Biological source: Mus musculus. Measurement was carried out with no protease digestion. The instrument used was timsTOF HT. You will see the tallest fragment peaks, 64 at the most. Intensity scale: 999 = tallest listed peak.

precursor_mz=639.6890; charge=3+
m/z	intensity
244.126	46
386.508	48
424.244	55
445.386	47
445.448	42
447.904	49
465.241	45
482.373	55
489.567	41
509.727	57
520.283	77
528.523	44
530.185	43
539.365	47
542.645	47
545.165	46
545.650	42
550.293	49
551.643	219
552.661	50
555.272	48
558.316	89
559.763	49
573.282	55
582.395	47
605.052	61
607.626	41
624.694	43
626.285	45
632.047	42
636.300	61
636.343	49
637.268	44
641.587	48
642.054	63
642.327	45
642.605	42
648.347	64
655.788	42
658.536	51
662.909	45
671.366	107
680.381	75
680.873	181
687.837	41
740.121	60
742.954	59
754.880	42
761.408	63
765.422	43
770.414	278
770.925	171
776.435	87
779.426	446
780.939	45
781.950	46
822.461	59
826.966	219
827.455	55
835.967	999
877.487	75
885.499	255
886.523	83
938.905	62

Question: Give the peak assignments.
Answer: 835.967 = b15++; 779.426 = b14++; 770.414 = b14-H2O++; 885.499 = b16++; 826.966 = b15-H2O++; 671.366 = b12-H2O++; 558.316 = y5; 776.435 = b6; 520.283 = b4; 680.381 = b12++; 648.347 = b5; 424.244 = b7++; 827.455 = y8-H2O

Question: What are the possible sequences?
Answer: VRYTQKAPQVSTPTLVE - 0.99

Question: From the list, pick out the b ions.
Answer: b4, b5, b6, b7, b12, b14, b15 and b16.

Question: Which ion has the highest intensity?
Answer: The ion b15++ gives the peak at m/z 835.967; it corresponds to the first 15 residues (VRYTQKAPQVSTPTL), charge 2+.

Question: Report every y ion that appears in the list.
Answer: y5.

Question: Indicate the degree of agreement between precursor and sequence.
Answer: Compared with the calculated m/z (639.6862), the error amounts to +4.4 ppm.